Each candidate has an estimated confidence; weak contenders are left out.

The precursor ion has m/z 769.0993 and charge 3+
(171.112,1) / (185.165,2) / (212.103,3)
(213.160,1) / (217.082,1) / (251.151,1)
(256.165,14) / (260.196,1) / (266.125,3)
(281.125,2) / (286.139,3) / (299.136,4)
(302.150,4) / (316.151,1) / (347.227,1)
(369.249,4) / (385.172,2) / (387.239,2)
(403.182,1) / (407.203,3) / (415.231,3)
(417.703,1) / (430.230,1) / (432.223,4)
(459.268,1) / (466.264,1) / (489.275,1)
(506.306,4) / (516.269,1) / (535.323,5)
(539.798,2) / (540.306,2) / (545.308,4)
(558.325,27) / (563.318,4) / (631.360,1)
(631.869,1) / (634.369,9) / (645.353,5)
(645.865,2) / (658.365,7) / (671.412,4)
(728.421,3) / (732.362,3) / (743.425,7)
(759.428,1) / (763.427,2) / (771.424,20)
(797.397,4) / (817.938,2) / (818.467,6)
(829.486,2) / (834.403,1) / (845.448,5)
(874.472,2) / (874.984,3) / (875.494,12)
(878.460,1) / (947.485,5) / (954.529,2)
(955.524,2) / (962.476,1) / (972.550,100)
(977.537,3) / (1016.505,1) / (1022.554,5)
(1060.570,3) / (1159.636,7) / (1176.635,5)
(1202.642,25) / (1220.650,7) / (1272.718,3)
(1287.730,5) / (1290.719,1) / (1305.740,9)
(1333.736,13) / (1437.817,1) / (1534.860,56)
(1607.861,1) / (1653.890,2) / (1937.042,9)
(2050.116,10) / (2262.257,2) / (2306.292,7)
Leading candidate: (carb)-VILHQHPPGPTIPGFLPNSLK (prob. 75%)
Measured neutral mass: 2304.276 Da
Fragment ions:
m/z 260.196: y(2)+
m/z 347.227: y(3)+
m/z 558.325: y(5)+
m/z 671.412: y(6)+
m/z 818.467: y(7)+
m/z 875.494: y(8)+
m/z 972.550: y(9)+
m/z 1437.817: y(14)+
m/z 1534.860: y(15)+
m/z 1937.042: y(18)+
m/z 2050.116: y(19)+
m/z 256.165: b(2)+
m/z 369.249: b(3)+
m/z 506.306: b(4)+
m/z 634.369: b(5)+
m/z 771.424: b(6)+
m/z 1022.554: b(9)+
m/z 1220.650: b(11)+
m/z 1333.736: b(12)+
m/z 817.938: b(15)++
m/z 874.472: b(16)++
m/z 540.306: y(5)-H2O+
m/z 954.529: y(9)-H2O+
m/z 955.524: y(9)-NH3+
m/z 759.428: y(15)-NH3++
m/z 1653.890: y(16)-H2O+
m/z 1202.642: b(11)-H2O+
m/z 658.365: b(12)-H2O++
m/z 743.425: a(6)+
m/z 1305.740: a(12)+
m/z 763.427: precursor-NH3+++
m/z 212.103: internal-PN
m/z 251.151: internal-LH
m/z 266.125: internal-HQ
m/z 281.125: internal-PNS-H2O
m/z 299.136: internal-PNS
m/z 302.150: internal-PGF
m/z 403.182: internal-HQH
m/z 415.231: internal-IPGF
m/z 466.264: internal-PGPTI
m/z 516.269: internal-LHQH
m/z 563.318: internal-PPGPTI

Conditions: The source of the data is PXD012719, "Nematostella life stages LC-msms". The sample was obtained from Nematostella vectensis. Cleavage enzyme: trypsin. Measurements were performed with Q Exactive as the instrument. Processing: isotope clusters collapsed and converted to charge 1; other peaks left as measured.